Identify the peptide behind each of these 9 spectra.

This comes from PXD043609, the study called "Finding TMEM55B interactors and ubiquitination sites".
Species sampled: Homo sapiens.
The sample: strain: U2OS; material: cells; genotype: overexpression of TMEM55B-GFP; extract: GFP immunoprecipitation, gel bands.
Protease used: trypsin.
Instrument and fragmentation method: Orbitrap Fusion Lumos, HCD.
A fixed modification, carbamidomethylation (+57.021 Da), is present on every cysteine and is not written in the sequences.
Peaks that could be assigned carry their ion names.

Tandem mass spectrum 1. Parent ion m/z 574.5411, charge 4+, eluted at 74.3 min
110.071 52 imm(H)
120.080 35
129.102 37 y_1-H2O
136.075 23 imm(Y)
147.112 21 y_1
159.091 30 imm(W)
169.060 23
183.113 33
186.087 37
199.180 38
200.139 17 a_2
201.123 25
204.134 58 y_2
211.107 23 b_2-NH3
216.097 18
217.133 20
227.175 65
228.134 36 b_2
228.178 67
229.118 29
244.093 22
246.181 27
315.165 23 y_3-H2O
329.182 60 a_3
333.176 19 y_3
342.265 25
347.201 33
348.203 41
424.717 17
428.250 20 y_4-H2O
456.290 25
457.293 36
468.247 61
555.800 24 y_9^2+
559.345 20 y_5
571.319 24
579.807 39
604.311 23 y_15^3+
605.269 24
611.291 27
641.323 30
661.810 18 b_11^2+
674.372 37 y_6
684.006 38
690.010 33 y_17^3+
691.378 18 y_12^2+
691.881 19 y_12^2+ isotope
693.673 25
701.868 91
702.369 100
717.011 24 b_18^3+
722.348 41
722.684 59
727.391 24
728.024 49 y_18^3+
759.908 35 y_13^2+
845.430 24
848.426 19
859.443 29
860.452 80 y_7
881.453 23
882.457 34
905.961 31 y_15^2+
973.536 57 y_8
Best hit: LNEQYEHASIHLWDLLEGK
Estimated confidence: 0.99
Taxon: Homo sapiens
Stretches of unproven order: E3-Q4, Y5-E6, A8-I10

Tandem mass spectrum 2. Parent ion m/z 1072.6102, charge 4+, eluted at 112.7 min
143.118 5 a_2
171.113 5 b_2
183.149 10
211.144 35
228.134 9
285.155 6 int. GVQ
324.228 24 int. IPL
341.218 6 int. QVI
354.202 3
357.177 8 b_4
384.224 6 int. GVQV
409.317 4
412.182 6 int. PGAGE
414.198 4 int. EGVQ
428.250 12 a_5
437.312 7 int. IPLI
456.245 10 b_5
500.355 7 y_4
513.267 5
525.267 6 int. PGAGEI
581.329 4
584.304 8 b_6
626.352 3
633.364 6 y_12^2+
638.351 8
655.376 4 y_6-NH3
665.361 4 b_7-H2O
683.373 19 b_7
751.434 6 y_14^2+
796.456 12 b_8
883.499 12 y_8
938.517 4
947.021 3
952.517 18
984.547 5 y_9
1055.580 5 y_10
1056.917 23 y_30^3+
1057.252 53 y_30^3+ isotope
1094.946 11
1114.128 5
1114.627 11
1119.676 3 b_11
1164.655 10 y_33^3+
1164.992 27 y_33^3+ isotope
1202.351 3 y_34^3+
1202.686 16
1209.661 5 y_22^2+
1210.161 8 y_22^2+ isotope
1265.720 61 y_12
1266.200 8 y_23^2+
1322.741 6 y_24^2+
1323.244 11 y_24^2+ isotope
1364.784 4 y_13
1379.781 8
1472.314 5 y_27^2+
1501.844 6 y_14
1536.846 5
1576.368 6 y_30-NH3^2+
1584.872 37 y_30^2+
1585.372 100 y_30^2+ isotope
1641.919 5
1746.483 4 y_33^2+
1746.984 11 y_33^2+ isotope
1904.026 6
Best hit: GIEGVQVIPLIPGAGEIIIADNIIKFDHVPLATPNGDVLIR
Estimated confidence: 0.90
Stretches of unproven order: G1-I2, E3-G4, P9-I11, P12-A14, G15-I17, A20-D27, P30-L31, P34-D37, V38-R41

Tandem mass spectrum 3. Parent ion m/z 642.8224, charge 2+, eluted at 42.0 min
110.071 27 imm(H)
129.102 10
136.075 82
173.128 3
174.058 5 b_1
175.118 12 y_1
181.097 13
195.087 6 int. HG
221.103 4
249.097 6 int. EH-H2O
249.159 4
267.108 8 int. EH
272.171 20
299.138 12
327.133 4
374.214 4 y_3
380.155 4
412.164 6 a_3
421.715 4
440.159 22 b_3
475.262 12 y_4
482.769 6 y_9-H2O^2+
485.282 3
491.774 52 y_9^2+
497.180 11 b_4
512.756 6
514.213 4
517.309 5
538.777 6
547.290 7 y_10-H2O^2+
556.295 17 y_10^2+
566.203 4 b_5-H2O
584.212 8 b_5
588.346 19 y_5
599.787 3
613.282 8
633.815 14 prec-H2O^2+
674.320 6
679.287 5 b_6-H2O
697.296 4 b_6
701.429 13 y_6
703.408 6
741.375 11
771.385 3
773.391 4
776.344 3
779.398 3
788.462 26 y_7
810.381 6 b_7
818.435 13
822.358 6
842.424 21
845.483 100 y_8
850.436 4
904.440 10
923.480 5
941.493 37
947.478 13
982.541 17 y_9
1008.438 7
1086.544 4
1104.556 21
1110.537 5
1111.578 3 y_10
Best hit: [Acetyl]-MEHGSIITQAR
Estimated confidence: 0.99
Taxon: Homo sapiens
Stretches of unproven order: Q9-A10

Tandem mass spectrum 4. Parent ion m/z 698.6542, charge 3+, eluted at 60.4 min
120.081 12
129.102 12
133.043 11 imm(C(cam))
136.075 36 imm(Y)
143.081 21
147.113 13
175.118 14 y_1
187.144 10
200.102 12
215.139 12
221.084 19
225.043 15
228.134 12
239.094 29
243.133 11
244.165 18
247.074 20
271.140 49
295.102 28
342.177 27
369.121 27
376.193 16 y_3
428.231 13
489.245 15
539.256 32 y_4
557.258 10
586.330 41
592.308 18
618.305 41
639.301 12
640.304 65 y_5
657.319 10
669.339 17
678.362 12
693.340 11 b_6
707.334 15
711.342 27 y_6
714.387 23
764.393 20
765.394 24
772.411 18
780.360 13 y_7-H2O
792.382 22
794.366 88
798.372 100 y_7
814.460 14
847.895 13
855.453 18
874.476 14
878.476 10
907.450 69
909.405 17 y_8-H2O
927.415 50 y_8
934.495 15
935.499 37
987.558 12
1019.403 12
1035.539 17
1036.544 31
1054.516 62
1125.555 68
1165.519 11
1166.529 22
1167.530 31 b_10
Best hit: YSESLLCSNLESATYSNR
Estimated confidence: 0.90
Taxon: Homo sapiens
Stretches of unproven order: Y1-L6, C7-L10, S16-N17

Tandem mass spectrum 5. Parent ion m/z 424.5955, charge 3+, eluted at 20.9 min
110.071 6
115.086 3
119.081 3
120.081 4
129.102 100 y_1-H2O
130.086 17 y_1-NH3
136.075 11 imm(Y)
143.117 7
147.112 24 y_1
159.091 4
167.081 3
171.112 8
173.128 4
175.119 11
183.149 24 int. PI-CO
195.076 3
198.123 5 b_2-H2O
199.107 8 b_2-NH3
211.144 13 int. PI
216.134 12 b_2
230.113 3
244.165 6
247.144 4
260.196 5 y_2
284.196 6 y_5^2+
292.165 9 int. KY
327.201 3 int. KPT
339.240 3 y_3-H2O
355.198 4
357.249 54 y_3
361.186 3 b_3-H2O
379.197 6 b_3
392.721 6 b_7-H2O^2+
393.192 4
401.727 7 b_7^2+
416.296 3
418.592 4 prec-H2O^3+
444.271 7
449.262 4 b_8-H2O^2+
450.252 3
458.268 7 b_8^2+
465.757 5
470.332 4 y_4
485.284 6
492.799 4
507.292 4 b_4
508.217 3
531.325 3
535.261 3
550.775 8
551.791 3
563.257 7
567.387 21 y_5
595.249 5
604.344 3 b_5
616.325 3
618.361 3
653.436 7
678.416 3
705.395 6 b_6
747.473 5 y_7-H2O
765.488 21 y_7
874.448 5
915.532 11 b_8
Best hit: SKYKPTPIPIK
Estimated confidence: 0.99
Taxon: Homo sapiens
Stretches of unproven order: S1-K2

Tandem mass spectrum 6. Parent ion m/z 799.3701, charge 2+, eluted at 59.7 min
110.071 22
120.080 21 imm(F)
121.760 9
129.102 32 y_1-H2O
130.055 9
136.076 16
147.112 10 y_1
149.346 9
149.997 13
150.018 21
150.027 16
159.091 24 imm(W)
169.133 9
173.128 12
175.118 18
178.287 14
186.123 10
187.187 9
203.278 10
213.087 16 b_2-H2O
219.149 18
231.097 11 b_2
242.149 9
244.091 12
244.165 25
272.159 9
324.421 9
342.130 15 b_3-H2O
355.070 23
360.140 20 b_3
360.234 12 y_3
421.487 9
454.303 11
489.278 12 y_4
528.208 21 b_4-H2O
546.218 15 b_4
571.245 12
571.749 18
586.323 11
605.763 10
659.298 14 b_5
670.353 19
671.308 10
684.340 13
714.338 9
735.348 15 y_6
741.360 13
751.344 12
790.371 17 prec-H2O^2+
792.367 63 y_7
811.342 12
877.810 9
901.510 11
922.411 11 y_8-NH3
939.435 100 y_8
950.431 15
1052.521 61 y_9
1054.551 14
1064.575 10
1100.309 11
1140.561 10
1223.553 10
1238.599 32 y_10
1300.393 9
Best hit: ETEWLFGMDEGRK
Estimated confidence: 0.99
Taxon: Homo sapiens
Stretches of unproven order: E1-T2, M8-D9, G11-R12

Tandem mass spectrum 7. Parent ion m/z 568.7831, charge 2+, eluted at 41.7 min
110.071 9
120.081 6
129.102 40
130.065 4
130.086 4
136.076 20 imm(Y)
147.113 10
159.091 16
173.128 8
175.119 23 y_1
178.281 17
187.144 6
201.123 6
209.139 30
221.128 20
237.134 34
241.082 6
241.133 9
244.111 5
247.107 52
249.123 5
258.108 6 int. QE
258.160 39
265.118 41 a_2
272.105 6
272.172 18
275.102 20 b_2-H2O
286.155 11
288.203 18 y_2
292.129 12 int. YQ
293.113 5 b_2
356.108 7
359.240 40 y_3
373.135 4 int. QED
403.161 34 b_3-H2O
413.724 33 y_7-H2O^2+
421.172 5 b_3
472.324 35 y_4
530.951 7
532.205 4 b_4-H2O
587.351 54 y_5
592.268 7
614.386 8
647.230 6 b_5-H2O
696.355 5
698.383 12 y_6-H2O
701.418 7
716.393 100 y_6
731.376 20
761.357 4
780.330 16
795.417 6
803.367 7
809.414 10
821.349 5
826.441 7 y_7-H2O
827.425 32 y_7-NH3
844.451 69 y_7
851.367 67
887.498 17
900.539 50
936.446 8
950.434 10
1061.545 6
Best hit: EYQEDLALR
Estimated confidence: 0.99
Taxon: Homo sapiens
Stretches of unproven order: E1-Y2

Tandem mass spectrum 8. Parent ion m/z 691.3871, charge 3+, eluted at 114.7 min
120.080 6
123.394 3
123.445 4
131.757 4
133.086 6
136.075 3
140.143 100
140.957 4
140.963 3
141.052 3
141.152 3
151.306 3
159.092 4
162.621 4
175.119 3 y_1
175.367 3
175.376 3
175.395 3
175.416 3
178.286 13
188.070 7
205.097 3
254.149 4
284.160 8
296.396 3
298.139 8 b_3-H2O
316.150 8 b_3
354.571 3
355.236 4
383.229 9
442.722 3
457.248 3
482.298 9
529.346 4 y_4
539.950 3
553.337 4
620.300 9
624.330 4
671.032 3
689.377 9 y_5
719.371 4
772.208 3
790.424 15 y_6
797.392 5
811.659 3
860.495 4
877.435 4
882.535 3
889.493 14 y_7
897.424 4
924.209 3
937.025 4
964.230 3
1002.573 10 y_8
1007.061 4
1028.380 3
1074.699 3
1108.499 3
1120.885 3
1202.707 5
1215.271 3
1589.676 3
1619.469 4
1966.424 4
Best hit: DSLIAGEALSLLVTCLQLR
Estimated confidence: 0.90
Taxon: Homo sapiens
Stretches of unproven order: D1-L3, I4-L11, L16-L18

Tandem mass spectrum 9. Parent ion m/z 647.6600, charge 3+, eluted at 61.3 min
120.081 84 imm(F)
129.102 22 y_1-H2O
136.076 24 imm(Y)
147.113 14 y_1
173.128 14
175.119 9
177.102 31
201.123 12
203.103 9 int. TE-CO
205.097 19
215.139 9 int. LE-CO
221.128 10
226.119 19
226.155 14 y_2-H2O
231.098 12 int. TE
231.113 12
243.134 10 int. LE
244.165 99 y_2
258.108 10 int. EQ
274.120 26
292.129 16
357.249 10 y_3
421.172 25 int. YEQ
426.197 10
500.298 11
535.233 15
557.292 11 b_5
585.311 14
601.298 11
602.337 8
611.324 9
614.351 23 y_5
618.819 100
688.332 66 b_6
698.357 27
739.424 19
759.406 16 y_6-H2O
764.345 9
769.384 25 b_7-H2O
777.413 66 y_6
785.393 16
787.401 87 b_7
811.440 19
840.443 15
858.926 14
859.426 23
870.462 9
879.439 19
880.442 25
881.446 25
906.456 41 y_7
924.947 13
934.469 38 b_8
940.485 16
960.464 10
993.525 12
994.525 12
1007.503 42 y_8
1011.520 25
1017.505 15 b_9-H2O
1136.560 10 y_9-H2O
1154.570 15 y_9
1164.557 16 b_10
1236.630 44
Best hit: KLEEGMVFTEYEQIPK
Estimated confidence: 0.99
Taxon: Homo sapiens
Stretches of unproven order: K1-G5, E12-Q13